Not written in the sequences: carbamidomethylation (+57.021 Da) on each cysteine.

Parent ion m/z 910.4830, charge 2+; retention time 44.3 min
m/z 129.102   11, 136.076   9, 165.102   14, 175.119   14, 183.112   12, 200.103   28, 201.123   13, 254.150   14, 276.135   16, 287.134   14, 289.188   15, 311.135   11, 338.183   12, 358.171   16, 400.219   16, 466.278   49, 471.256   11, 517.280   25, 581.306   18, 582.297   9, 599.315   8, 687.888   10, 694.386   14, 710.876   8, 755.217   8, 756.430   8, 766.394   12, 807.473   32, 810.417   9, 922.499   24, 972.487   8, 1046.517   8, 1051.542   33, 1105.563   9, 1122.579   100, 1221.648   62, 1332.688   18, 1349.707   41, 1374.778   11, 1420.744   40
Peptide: LSAQAQVAEDILDKYR 99%
Formula: C79H130N22O27
Precursor error: +2.1 ppm
Matched intensity: 81%
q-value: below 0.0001
Protein's organism: Homo sapiens
Precursor neutral mass: 1818.951 Da
Order not shown by the fragments: L1-S2, A3-Q4
Identified fragments:
ion	m/z
y9	1122.579
y10	1221.648
y3	466.278
y11	1349.707
y12	1420.744
y8	1051.542
y6	807.473
int AQ	200.103
y7	922.499
y11-NH3	1332.688
y4	581.306
int SAQA	358.171
b4	400.219
y5	694.386
b3-H2O	254.150
int SAQ	287.134
y1	175.119
b2	201.123
y2	338.183
y13-NH3++	766.394
b2-H2O	183.112
b5	471.256
y14++	810.417
y9-NH3	1105.563
Y immonium	136.076
b6	599.315
y12++	710.876

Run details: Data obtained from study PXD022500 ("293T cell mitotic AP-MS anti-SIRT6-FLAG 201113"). Origin (species): Homo sapiens. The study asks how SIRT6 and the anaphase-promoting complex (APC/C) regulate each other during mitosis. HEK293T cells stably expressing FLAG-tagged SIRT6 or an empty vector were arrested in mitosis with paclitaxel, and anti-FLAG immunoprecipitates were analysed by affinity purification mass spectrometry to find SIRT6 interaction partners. Sample conditions: strain: HEK293T; material: cells; treatment: paclitaxel (mitotic arrest); time: mitosis; medium: DMEM with 10% fetal bovine serum; extract: anti-FLAG immunoprecipitation, in-gel digest. Protein cleavage by trypsin. MS2 spectra: HCD, acquired on Q Exactive HF.